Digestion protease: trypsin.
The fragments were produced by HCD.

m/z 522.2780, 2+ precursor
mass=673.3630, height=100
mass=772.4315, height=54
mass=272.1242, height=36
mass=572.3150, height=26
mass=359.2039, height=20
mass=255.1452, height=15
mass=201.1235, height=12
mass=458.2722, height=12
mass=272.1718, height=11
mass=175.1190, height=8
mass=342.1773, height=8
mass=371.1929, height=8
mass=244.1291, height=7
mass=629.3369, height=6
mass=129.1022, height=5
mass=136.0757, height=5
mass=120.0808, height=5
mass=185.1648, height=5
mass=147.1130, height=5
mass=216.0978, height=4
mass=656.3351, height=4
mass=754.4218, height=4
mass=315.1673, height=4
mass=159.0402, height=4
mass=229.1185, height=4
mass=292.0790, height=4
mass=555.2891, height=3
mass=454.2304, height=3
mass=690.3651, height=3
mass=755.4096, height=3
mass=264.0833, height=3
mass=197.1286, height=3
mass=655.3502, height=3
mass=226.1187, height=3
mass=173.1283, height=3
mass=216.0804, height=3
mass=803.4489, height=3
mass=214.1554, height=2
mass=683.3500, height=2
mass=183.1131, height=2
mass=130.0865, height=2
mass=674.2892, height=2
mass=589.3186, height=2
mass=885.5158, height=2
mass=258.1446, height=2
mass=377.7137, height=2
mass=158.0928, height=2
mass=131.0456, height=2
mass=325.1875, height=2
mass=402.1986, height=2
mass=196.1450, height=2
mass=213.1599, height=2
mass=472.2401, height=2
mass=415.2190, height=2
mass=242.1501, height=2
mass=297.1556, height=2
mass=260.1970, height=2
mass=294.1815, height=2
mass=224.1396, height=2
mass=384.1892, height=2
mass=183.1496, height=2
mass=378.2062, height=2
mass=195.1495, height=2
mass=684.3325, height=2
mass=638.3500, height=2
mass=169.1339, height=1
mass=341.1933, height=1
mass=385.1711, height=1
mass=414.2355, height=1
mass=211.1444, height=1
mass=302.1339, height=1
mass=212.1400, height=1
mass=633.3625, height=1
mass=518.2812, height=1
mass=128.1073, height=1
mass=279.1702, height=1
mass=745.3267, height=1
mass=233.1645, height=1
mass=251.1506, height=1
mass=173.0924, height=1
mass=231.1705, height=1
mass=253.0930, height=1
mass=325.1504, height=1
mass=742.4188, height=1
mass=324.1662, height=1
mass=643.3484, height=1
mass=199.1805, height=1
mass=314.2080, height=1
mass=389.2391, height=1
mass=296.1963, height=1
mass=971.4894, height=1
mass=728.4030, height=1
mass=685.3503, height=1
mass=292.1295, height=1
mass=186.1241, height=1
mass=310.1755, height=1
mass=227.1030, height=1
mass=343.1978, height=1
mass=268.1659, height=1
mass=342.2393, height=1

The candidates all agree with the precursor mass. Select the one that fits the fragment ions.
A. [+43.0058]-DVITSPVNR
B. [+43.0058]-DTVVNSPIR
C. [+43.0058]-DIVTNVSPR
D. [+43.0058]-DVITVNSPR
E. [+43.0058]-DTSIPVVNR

C. b and y ions matched: 8 for A, 4 for B, 13 for C, 10 for D and 4 for E.

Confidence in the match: 0.99
Matched peaks:
673.3630 y6
772.4315 y7
272.1242 b2
572.3150 y5
359.2039 y3
255.1452 y2-NH3
201.1235 internal VT
458.2722 y4
272.1718 y2
175.1190 y1
342.1773 y3-NH3
371.1929 b3
244.1291 a2
185.1648 internal IV-CO
216.0978 internal TN
656.3351 y6-NH3
754.4218 y7-H2O
315.1673 internal VTN
159.0402 b1
555.2891 y5-NH3
454.2304 b4-H2O
755.4096 y7-NH3
655.3502 y6-H2O
173.1283 internal VT-CO
183.1131 internal VT-H2O
885.5158 y8
377.7137 y7-H2O 2+
158.0928 y1-NH3
131.0456 a1
402.1986 internal TNVS
213.1599 internal IV
472.2401 b4
297.1556 internal VTN-H2O
378.2062 y7-NH3 2+
341.1933 y3-H2O
414.2355 internal VTNV
314.2080 internal IVT
296.1963 internal IVT-H2O
685.3503 b6
343.1978 a3